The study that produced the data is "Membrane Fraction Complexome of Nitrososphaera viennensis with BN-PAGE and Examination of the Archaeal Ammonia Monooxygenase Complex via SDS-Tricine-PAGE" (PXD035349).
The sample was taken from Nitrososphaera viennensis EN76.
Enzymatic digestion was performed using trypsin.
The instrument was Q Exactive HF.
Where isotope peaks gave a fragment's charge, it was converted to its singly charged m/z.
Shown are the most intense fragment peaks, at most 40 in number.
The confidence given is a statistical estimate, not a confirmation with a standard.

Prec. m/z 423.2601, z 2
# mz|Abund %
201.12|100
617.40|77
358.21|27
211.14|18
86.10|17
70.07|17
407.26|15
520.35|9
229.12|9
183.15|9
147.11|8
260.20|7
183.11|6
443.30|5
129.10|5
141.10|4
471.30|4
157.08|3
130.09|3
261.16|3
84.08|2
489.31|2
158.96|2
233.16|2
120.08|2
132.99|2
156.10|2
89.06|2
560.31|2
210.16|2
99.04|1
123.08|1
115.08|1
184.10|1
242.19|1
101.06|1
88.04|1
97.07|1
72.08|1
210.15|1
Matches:
1. DLPLFLK - 99%
Formula: C42H68N8O10
Bonds covered: 5 of 6
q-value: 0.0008
Source protein: Putative SAM-dependent methyltransferase (NVIE_019750, A0A060HRS8)
Protein's organism: Nitrososphaera viennensis
Interpreted peaks:
mz,ion
70.07,imm(P)
84.08,imm(K-17)
86.10,imm(L/I)
88.04,a1
120.08,imm(F)
129.10,y1-18
130.09,y1-17
147.11,y1
183.15,int. LP-28
201.12,a2
211.14,int. LP
229.12,b2
233.16,int. LF-28
242.19,y2-18
260.20,y2
261.16,int. LF
358.21,int. PLF
407.26,y3
471.30,int. LPLF
520.35,y4
617.40,y5